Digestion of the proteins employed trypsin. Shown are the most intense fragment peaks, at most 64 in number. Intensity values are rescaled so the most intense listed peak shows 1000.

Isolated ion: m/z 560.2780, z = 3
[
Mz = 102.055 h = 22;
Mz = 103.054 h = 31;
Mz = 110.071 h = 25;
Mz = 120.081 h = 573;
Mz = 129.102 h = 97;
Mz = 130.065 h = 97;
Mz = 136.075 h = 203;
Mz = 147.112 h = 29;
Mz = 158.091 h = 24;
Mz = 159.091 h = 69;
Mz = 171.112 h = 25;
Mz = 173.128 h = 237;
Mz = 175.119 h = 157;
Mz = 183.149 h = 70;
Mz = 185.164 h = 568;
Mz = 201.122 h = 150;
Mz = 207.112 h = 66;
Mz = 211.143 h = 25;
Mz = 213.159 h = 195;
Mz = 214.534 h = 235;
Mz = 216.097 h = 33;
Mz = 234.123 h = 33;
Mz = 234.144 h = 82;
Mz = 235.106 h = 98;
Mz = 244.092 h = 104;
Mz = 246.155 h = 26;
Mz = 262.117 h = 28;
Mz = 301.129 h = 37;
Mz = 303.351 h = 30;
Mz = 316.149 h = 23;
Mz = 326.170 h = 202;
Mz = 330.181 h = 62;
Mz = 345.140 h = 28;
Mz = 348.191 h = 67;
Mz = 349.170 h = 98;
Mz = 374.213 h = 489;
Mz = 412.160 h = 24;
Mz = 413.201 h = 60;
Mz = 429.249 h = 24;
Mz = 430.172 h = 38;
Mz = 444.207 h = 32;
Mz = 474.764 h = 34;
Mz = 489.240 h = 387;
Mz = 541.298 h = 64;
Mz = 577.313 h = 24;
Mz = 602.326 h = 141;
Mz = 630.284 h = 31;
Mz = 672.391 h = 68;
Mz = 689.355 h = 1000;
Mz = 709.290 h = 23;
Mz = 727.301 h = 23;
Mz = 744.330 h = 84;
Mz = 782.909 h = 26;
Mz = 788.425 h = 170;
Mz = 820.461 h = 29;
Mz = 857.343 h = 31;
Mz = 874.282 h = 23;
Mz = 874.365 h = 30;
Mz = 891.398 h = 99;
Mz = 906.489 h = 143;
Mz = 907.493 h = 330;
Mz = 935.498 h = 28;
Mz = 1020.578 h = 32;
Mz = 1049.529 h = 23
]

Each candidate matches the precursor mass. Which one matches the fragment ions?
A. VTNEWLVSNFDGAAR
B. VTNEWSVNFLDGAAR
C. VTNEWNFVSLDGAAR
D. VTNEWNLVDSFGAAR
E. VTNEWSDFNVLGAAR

C, that is, VTNEWNFVSLDGAAR. The b and y ions that match come to 8 for A, 9 for B, 14 for C, 9 for D and 7 for E.

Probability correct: 99%
Identified fragments: immonium E 102.06; immonium F 120.08; y1-NH3 158.09; immonium W 159.09; a2 173.13; y1 175.12; b2 201.12; internal-TN 216.10; internal-NF-CO 234.12; internal-NE 244.09; y2 246.16; internal-NF 262.12; internal-WN 301.13; internal-SLD 316.15; internal-TNE 345.14; y4 374.21; internal-NEW-H2O 412.16; internal-NEW 430.17; b4 444.21; y5 489.24; y6 602.33; b5 630.28; y7 689.36; b6-NH3 727.30; b6 744.33; y8 788.43; b7-NH3 874.37; b7 891.40; y9 935.50; y10 1049.53